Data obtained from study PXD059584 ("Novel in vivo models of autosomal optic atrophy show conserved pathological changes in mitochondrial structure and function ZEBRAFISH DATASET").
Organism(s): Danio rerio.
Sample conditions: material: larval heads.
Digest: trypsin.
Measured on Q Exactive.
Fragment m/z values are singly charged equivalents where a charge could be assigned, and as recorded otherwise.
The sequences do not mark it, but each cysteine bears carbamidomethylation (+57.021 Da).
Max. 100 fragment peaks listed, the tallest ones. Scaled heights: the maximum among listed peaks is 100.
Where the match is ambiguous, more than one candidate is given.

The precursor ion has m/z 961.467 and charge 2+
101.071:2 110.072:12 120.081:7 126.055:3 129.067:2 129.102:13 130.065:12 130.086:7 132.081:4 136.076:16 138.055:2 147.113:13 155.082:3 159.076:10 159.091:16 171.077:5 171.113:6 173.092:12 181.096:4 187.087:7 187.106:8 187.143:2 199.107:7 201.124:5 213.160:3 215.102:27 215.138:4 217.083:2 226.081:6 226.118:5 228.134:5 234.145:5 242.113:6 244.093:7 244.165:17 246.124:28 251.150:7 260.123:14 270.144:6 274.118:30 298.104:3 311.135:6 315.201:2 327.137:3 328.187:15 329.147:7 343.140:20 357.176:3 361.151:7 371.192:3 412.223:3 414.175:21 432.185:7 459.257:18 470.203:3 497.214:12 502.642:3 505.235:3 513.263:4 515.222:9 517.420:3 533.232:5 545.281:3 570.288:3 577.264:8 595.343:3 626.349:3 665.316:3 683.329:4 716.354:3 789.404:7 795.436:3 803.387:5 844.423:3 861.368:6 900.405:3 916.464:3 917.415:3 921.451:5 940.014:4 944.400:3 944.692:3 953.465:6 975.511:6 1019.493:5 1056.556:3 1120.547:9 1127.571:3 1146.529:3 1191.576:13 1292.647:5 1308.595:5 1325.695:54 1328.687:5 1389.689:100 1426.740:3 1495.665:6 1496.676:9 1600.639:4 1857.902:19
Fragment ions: 147.113 -> y1 | 244.165 -> y2 | 315.201 -> y3 | 577.264 -> y5 | 789.404 -> y7 | 1019.493 -> y9 | 1120.547 -> y10 | 1191.576 -> y11 | 1292.647 -> y12 | 1389.689 -> y13 | 274.118 -> b2 | 361.151 -> b3 | 432.185 -> b4 | 533.232 -> b5 | 129.102 -> y1-H2O | 130.086 -> y1-NH3 | 412.223 -> y4-H2O | 513.263 -> y5-CH4SO | 626.349 -> y6-CH4SO | 1056.556 -> y10-CH4SO | 1325.695 -> y13-CH4SO | 1426.740 -> y14-CH4SO | 343.140 -> b3-H2O | 414.175 -> b4-H2O | 515.222 -> b5-H2O | 246.124 -> a2 | 505.235 -> a5 | 242.113 -> int. SAT-H2O | 260.123 -> int. SAT | 270.144 -> int. ATP | 357.176 -> int. SATP | 371.192 -> int. ATPT | 159.091 -> imm(W)
Potential peptides:
1. SWSATPTATTEVIM(+15.99)DAPK [99%]
Elemental formula: C83H132N20O30S; Backbone bonds with an ion: 13 of 17; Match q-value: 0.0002; Neutral mass: 1920.919 Da; Order not fixed by the main ion series: S1-W2, T10-E11, V12-I13, M14-D15